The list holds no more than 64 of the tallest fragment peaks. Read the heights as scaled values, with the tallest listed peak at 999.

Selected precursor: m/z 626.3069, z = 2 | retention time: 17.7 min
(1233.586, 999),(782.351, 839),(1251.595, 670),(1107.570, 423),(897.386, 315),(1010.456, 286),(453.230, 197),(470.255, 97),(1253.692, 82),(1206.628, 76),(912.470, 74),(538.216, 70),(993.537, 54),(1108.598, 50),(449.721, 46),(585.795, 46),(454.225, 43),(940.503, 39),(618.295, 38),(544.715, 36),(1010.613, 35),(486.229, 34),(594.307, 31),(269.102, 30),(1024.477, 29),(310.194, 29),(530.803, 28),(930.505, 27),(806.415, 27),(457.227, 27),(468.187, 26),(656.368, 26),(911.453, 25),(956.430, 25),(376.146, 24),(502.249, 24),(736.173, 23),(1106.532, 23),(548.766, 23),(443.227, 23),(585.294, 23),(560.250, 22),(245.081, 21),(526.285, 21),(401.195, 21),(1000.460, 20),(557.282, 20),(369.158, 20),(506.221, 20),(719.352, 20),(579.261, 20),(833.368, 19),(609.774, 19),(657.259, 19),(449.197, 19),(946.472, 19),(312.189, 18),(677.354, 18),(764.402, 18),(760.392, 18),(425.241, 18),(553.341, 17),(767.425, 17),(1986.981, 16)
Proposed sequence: QLLDPFSRM[+15.9949]E
Estimated confidence: fairly confident, 90%
Alternatives: none close
Modified residues: oxidation on M9
Formula: C54H86N14O18S
Precursor error: +2.2 ppm
Intensity explained: 34%
Cleavages seen: 3 of 9
From protein: Protein lilliputian (spat-2, A0A1I6CM95)
Protein's organism: Caenorhabditis elegans
Measured neutral mass: 1250.599 Da
Residues whose order the peaks leave open: Q1-L2, P5-E10
Matched peaks:
m/z 782.35: y6
m/z 897.39: y7
m/z 449.20: y7^2+
m/z 1010.46: y8
m/z 470.26: b4
m/z 1106.53: y9-NH3
m/z 453.23: b4-NH3
m/z 940.50: b8-NH3
m/z 594.31: precursor-CH4SO^2+

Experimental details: The analysed material came from Caenorhabditis elegans. The proteins had been digested by Glu-C.